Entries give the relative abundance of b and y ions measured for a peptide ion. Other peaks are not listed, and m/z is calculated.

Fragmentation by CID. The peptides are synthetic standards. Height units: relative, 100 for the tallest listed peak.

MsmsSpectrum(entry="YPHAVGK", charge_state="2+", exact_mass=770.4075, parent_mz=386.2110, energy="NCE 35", mz_array=np.array([147.11,187.62,204.13,256.15,261.12,303.20,304.68,374.24,398.18,469.22,511.30,568.29,608.35,625.31]), intensity_array=np.array([2,2,1,100,8,2,11,12,1,1,14,1,5,2]), annotation=["y_1","y_4++","y_2","y_5++","b_2","y_3","y_6++","y_4","b_3","b_4","y_5","b_5","y_6","b_6"])

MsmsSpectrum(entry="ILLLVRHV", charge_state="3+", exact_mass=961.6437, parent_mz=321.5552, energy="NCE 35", mz_array=np.array([227.18,312.20,340.26,368.75,423.29,425.29,510.31,623.40]), intensity_array=np.array([15,9,2,100,4,28,4,1]), annotation=["b_2","y_5++","b_3","y_6++","b_7++","y_7++","y_4","y_5"])

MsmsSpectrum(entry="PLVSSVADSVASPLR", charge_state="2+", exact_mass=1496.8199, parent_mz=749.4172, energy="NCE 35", mz_array=np.array([211.14,288.20,310.21,385.26,397.24,472.29,484.28,543.32,583.34,642.39,644.35,654.38,700.89,729.43,769.41,844.45,856.44,915.49,955.51,1014.56,1026.55,1101.59,1113.58,1188.62,1287.69,1323.72,1400.77]), intensity_array=np.array([2,2,11,33,12,74,8,45,15,16,3,12,1,30,18,45,8,100,7,30,36,23,15,56,29,5,1]), annotation=["b_2","y_2","b_3","y_3","b_4","y_4","b_5","y_5","b_6","y_6","y_13++","b_7","y_14++","y_7","b_8","y_8","b_9","y_9","b_10","y_10","b_11","y_11","b_12","y_12","y_13","b_14","y_14"])

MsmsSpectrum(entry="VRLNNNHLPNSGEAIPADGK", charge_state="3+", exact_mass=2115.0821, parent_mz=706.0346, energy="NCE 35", mz_array=np.array([204.13,244.13,256.18,299.18,300.67,319.16,356.20,369.26,390.20,400.71,424.73,429.22,472.74,481.27,483.30,487.25,529.76,578.29,586.82,597.35,600.34,630.33,634.83,658.84,671.37,711.39,723.37,758.88,760.38,800.41,815.43,848.45,857.44,863.95,874.42,899.47,930.96,944.47,956.98,961.53,985.50,1009.01,1058.51,1155.56,1268.65]), intensity_array=np.array([6,2,4,4,2,4,4,21,6,4,87,4,13,98,11,72,8,83,17,8,13,19,21,8,23,21,15,53,9,9,96,43,13,17,8,9,8,25,74,92,15,2,8,100,4]), annotation=["y_2","y_5++","b_2","b_5++","y_6++","y_3","b_6++","b_3","y_4","y_8++","b_7++","y_9++","y_10++","b_8++","b_4","y_5","y_11++","y_12++","b_10++","b_5","y_6","b_11++","y_13++","b_12++","y_7","b_6","b_13++","b_14++","y_15++","y_8","b_15++","b_7","y_9","b_16++","y_17++","b_17++","y_18++","y_10","b_18++","b_8","b_19++","y_19++","y_11","y_12","y_13"])

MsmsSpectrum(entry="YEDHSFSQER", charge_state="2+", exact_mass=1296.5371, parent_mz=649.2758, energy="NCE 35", mz_array=np.array([293.11,304.16,408.14,432.22,445.71,497.70,503.22,519.25,545.20,567.74,632.23,666.32,753.35,779.30,866.33,890.41,1005.44,1123.43]), intensity_array=np.array([5,5,5,7,41,2,66,32,22,12,39,46,100,10,2,24,24,12]), annotation=["b_2","y_2","b_3","y_3","y_7++","b_8++","y_8++","y_4","b_4","y_9++","b_5","y_5","y_6","b_6","b_7","y_7","y_8","b_9"])

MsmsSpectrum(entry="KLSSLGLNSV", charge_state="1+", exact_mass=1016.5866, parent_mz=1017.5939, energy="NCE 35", mz_array=np.array([329.22,416.25,432.25,489.27,529.33,586.36,602.35,689.38,699.44,776.41,813.48,889.50,900.51]), intensity_array=np.array([3,3,2,4,30,15,13,9,100,15,69,12,69]), annotation=["b_3","b_4","y_4","y_5","b_5","b_6","y_6","y_7","b_7","y_8","b_8","y_9","b_9"])

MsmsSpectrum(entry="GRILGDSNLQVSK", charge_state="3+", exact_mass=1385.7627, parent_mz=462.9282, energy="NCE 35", mz_array=np.array([147.11,231.14,234.14,287.68,306.68,327.21,333.21,344.70,350.19,388.22,407.21,440.30,445.73,474.24,497.32,527.79,574.36,577.32,587.33,612.35,620.84,688.40,699.38,775.43,813.42]), intensity_array=np.array([20,4,80,24,20,12,76,16,48,36,48,48,72,4,12,64,80,96,8,100,76,36,16,8,20]), annotation=["y_1","y_4++","y_2","y_5++","b_6++","b_3","y_3","y_6++","b_7++","y_7++","b_8++","b_4","y_8++","y_9++","b_5","b_10++","y_5","b_11++","y_11++","b_6","b_12++","y_6","b_7","y_7","b_8"])

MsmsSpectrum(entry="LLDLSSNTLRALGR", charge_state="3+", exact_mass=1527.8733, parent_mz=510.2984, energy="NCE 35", mz_array=np.array([227.18,342.20,343.23,455.29,494.29,537.80,542.32,594.35,651.86,708.40]), intensity_array=np.array([9,6,2,3,8,25,1,9,100,4]), annotation=["b_2","b_3","y_6++","b_4","y_9++","y_10++","b_5","y_11++","y_12++","y_13++"])

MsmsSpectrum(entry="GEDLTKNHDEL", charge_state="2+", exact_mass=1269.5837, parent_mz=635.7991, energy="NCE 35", mz_array=np.array([187.07,261.14,302.10,376.17,415.18,428.71,448.22,485.25,505.73,513.23,516.23,542.77,570.25,607.29,627.27,644.33,755.37,758.37,856.42,895.43,969.50,1010.45,1084.53,1139.50]), intensity_array=np.array([5,4,32,4,7,8,7,28,94,12,16,72,99,10,100,1,29,6,49,26,6,29,7,2]), annotation=["b_2","y_2","b_3","y_3","b_4","y_7++","b_8++","y_8++","b_9++","y_4","b_5","y_9++","b_10++","y_10++","y_5","b_6","y_6","b_7","y_7","b_8","y_8","b_9","y_9","b_10"])

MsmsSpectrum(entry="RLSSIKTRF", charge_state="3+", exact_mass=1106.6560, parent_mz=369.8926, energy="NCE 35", mz_array=np.array([357.22,376.23,393.75,419.74,423.24,444.26,476.28,551.33,557.34,664.41]), intensity_array=np.array([4,3,3,3,100,71,3,61,44,1]), annotation=["b_3","y_6++","b_7++","y_7++","y_3","b_4","y_8++","y_4","b_5","y_5"])

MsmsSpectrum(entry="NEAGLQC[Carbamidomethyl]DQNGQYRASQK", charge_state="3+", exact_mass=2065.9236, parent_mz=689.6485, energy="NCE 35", mz_array=np.array([244.09,315.13,372.15,440.74,469.25,485.24,590.30,613.29,647.81,727.83,791.85,848.40,876.91,912.43]), intensity_array=np.array([7,5,2,2,1,3,3,1,2,18,29,11,64,100]), annotation=["b_2","b_3","b_4","y_7++","y_8++","b_5","y_10++","b_6","y_11++","y_12++","y_13++","y_14++","y_15++","y_16++"])

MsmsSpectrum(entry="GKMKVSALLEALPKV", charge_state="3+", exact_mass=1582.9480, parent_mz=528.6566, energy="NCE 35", mz_array=np.array([186.12,246.18,272.67,328.70,343.23,385.24,408.24,441.79,445.26,456.32,464.79,477.31,520.82,544.33,564.83,570.36,621.37,631.36,634.40,656.40,669.89,699.92,702.40,733.94,769.48,815.48,928.56]), intensity_array=np.array([2,3,1,2,33,8,7,4,2,15,24,1,3,2,14,2,23,2,2,25,3,12,3,100,8,11,4]), annotation=["b_2","y_2","b_5++","y_6++","y_3","y_7++","b_8++","y_8++","b_4","y_4","b_9++","y_9++","y_10++","b_5","b_11++","y_11++","b_12++","b_6","y_12++","y_6","b_13++","y_13++","b_7","b_14++","y_7","b_8","b_9"])